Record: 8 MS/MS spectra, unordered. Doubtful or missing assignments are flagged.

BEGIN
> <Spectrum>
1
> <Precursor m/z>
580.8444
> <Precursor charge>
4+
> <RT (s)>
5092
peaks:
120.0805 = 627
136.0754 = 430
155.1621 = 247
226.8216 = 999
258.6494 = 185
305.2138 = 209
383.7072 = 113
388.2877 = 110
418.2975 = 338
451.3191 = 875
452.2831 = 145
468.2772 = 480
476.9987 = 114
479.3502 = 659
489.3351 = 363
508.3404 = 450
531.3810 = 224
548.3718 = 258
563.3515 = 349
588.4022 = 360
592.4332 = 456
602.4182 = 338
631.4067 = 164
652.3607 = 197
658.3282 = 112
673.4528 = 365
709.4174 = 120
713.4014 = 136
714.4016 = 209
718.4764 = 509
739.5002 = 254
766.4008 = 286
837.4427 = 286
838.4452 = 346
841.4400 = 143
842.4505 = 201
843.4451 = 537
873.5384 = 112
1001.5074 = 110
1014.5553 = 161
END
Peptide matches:
1) (tmtpro)-ILGLGDQGIGGM(ox)GIPIGK(tmtpro) - 0.90
Precursor neutral mass: 2319.348 Da
Peak identities: 305.2138: whole tag, 418.2975: b1, 451.3191: y1, 508.3404: y2, 531.3810: b2, 588.4022: b3, 718.4764: y4, 873.5384: b6

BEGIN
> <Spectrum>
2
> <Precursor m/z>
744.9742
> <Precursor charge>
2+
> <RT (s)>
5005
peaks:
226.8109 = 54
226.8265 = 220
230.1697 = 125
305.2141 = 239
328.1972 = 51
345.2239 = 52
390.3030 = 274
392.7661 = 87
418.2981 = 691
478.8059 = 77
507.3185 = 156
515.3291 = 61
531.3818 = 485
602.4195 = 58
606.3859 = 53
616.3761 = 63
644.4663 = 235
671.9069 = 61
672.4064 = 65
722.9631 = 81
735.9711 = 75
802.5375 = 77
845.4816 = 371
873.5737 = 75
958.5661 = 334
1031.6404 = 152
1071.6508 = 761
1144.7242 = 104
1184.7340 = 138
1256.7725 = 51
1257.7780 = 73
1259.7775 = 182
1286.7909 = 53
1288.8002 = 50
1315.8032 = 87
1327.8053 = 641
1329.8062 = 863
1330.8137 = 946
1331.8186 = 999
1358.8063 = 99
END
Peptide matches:
1) (tmtpro)-ILITGATGLIGR - 0.99
Precursor neutral mass: 1487.934 Da
Peak identities: 305.2141: whole tag, 328.1972: y3-NH3, 345.2239: y3, 390.3030: a1, 418.2981: b1, 515.3291: y5, 531.3818: b2, 616.3761: y6, 644.4663: b3, 735.9711: prec-H2O²⁺, 802.5375: b5, 845.4816: y9, 873.5737: b6, 958.5661: y10, 1031.6404: b8, 1071.6508: y11, 1144.7242: b9

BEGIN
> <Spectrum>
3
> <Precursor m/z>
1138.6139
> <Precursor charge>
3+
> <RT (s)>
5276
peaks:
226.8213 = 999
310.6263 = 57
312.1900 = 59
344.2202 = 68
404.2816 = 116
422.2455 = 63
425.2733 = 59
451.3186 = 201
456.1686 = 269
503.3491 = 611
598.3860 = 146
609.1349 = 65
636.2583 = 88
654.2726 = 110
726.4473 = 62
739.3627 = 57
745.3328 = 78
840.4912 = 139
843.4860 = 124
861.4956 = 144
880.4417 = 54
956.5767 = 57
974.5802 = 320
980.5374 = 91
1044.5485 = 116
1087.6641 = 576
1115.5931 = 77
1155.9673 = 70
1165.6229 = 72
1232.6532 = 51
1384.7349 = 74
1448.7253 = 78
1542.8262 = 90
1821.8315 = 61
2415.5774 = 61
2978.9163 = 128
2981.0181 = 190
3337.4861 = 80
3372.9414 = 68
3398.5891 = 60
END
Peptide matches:
1) (tmtpro)-VVPSSSLIPENDPTLLFANAGM(ox)NQFK(tmtpro) - 0.90
Precursor neutral mass: 3412.820 Da
Peak identities: 312.1900: PTL internal, 404.2816: b1, 425.2733: PTLL internal, 451.3186: y1, 456.1686: PEND internal, 503.3491: b2, 598.3860: y2, 654.2726: PENDPT internal, 726.4473: y3, 840.4912: y4, 843.4860: b6-H2O, 861.4956: b6, 956.5767: b7-H2O, 974.5802: b7, 1044.5485: y6, 1087.6641: b8, 1165.6229: y8-CH4SO, 1542.8262: b12

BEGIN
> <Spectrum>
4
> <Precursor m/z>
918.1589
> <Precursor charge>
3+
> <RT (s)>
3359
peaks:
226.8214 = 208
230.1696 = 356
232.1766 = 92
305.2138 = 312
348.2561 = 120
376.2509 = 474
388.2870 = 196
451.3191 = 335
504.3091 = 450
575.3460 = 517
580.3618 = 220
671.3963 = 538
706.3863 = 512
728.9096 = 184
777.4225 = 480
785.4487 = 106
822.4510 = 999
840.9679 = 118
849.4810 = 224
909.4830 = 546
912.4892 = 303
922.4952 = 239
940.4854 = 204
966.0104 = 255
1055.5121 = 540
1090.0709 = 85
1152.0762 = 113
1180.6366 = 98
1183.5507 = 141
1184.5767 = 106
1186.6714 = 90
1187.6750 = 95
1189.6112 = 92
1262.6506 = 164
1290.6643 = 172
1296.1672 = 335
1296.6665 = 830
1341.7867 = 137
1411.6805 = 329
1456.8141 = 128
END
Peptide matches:
1) (tmtpro)-AQAMAYDQIDK(tmtpro)SP(ox)EEK(tmtpro) - 0.99
Precursor neutral mass: 2751.455 Da
Peak identities: 305.2138: whole tag, 348.2561: a1, 376.2509: b1, 451.3191: y1, 504.3091: b2, 575.3460: b3, 580.3618: y2, 671.3963: y6²⁺, 706.3863: b4, 728.9096: y7²⁺, 777.4225: b5, 785.4487: y8²⁺, 822.4510: y4, 840.9679: y9-NH3²⁺, 849.4810: y9²⁺, 909.4830: y5, 912.4892: prec-NH3³⁺, 922.4952: b11²⁺, 940.4854: b6, 966.0104: b12²⁺, 1055.5121: b7, 1296.6665: b9, 1341.7867: y6, 1411.6805: b10, 1456.8141: y7

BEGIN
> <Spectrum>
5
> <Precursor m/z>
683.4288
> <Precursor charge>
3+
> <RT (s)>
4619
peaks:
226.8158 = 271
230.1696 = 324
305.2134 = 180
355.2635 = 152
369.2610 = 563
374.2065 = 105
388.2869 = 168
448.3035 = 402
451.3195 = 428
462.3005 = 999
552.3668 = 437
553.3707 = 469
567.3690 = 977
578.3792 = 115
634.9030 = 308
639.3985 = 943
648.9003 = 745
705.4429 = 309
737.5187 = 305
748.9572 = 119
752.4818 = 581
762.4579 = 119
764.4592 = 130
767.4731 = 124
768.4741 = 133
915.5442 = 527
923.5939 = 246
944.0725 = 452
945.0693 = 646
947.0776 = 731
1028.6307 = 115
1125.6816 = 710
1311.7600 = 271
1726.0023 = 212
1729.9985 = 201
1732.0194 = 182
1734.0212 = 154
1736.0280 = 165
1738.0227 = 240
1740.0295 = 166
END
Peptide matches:
1) (tmtpro)-K(tmtpro)WPLYLSTK(tmtpro) - 0.99
Precursor neutral mass: 2047.265 Da
Peak identities: 305.2134: whole tag, 369.2610: b1²⁺, 374.2065: PLY internal, 451.3195: y1, 462.3005: b2²⁺, 552.3668: y2, 567.3690: b4²⁺, 639.3985: y3, 648.9003: b5²⁺, 705.4429: b6²⁺, 737.5187: b1, 748.9572: b7²⁺, 752.4818: y4, 915.5442: y5, 923.5939: b2, 1028.6307: y6, 1125.6816: y7, 1311.7600: y8

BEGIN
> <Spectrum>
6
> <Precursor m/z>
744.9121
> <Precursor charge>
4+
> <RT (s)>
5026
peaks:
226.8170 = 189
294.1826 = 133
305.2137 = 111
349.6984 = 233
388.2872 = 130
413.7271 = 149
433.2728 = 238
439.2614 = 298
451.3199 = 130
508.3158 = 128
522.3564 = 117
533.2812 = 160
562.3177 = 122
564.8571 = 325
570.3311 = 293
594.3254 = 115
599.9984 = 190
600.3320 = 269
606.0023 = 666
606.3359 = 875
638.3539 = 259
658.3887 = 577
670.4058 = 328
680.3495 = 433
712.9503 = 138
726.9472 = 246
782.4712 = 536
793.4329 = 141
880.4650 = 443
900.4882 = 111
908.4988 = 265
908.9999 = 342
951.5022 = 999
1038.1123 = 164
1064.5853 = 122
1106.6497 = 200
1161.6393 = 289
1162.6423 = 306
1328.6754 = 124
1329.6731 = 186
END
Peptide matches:
1) (tmtpro)-QHQQGK(tmtpro)PTSTNPIASIFAWTR - 0.99
Precursor neutral mass: 2975.619 Da
Peak identities: 305.2137: whole tag, 349.6984: b3²⁺, 413.7271: b4²⁺, 433.2728: b1, 439.2614: b6³⁺, 533.2812: y4, 570.3311: b2, 606.0023: b11³⁺, 606.3359: b11³⁺ iso1, 658.3887: b6²⁺, 680.3495: y5, 793.4329: y6, 880.4650: y7, 908.4988: b11²⁺, 908.9999: b11²⁺ iso1, 951.5022: y8, 1064.5853: y9, 1161.6393: y10, 1162.6423: y10 iso1

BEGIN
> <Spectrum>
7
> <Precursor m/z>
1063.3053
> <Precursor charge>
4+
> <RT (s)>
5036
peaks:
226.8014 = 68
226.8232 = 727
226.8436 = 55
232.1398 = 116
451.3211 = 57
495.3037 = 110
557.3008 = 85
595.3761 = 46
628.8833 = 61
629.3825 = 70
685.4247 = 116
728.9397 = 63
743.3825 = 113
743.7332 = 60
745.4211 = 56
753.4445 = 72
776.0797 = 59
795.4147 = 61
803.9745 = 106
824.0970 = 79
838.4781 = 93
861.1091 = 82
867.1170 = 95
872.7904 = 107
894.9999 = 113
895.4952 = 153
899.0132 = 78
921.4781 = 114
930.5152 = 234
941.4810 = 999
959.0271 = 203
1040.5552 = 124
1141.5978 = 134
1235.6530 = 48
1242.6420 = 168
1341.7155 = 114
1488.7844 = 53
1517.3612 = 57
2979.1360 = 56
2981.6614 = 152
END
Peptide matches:
1) (tmtpro)-HDK(tmtpro)PGILSM(ox)ANAGPNTNGSQFFVTTVPTPWLDGR - 0.99
Precursor neutral mass: 4249.192 Da
Peak identities: 232.1398: y2, 495.3037: b3²⁺, 557.3008: b2, 628.8833: b6²⁺, 629.3825: b6²⁺ iso1, 685.4247: b7²⁺, 728.9397: b8²⁺, 743.3825: y6, 743.7332: b16³⁺, 894.9999: b11²⁺, 895.4952: b11²⁺ iso1, 921.4781: b21³⁺, 930.5152: b12²⁺, 941.4810: y8, 959.0271: b13²⁺, 1040.5552: y9, 1141.5978: y10, 1242.6420: y11, 1341.7155: y12, 1488.7844: y13

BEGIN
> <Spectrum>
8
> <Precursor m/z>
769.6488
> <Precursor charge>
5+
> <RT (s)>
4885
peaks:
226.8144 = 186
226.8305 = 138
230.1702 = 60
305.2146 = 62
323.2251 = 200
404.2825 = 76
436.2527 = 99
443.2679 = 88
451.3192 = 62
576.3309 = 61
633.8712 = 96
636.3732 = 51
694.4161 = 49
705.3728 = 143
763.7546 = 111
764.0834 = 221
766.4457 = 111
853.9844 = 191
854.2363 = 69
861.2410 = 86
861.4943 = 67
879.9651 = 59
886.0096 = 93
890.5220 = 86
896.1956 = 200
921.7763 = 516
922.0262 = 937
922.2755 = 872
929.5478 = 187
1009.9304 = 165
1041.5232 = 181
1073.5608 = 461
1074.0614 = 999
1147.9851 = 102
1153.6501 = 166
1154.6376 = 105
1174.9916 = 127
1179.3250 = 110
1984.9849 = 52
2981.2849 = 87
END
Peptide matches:
1) (tmtpro)-VGDEIEIIGIRPTQK(tmtpro)TTVTGIEMFRK(tmtpro) - 0.60
2) anything else - 0.40
Precursor neutral mass: 3843.208 Da
Peak identities: 305.2146: whole tag, 404.2825: b1, 443.2679: y4²⁺, 451.3192: y1, 576.3309: b3, 705.3728: b4

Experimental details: Organism(s): Bdellovibrio bacteriovorus HD100. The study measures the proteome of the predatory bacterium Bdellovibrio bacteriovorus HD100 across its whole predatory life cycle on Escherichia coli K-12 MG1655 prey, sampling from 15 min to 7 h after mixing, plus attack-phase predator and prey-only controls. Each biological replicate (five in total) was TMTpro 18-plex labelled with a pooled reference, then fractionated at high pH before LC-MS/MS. enzyme=trypsin. Instrument | Orbitrap Fusion Lumos.